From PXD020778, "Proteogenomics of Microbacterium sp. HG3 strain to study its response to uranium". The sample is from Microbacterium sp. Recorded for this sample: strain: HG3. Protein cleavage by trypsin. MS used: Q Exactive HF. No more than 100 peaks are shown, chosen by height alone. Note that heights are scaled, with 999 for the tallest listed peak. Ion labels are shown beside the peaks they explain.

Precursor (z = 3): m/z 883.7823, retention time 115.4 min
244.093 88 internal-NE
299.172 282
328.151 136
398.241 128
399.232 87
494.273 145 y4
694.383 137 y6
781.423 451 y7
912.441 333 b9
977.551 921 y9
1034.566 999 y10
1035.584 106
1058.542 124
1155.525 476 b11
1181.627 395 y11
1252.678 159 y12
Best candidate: FPDPTSPAVNEIEAFGPVSSIVGYR
Match probability: 0.90
Modified residues: none | Molecular formula: C121H181N29O38 | Mass error: +4.8 ppm | Matched intensity: 83% | Bonds covered: 9 of 24 | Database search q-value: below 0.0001 | Measured neutral mass: 2648.325 Da